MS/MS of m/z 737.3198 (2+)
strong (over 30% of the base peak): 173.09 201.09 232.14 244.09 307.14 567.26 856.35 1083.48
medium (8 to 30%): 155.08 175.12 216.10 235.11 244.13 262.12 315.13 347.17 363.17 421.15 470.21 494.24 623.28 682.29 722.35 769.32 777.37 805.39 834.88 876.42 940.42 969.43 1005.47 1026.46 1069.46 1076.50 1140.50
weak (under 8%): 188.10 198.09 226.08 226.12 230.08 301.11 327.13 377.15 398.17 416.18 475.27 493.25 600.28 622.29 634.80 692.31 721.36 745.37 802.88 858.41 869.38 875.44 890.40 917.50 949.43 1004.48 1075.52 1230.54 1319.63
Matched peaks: y4 (567.26), b3 (244.09), y10 (1083.48), y7 (856.35), y2 (307.14), y9 (1026.46), y6 (769.32), a3 (216.10), y8 (969.43), internal-FGG (262.12), internal-PYC[Carbamidomethyl] (421.15), y5 (682.29), y3 (470.21), y11 (1230.54), internal-DFGG (377.15), b7-H2O (600.28), b3-H2O (226.08)
ID: GADFGGLSSDPYC[Carbamidomethyl]K
ID confidence: high
Modifications: carbamidomethylation on C13
Calculated mass: 1472.6242 Da
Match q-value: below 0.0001
From protein: C2 domain containing protein (EHI_069320, C4LWM0)
Position in protein: 15-28
Species: Entamoeba histolytica
Precursor neutral mass: 1472.625 Da
Order taken from the database: G1-D3, C13-K14
Probable co-eluting peptide: AENTQDGIDKAEAM[Oxidation]VEFNGR, 3+, precursor 737.67. Ions: y1 (175.12), b2 (201.09), y2 (232.14), b3 (315.13), b4 (416.18), y4 (493.25), y5 (622.29), y6 (721.36)

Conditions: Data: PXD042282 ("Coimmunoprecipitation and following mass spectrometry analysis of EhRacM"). Taxonomy: Entamoeba histolytica HM-1:IMSS. Conditions of this sample: strain: HM-1:IMSS; material: trophozoites; genotype: empty vector (pEhEx-HA mock); treatment: DSP crosslinking; medium: BIS medium; extract: anti-HA co-immunoprecipitation eluate. enzyme=trypsin. The instrument was Orbitrap Fusion Lumos.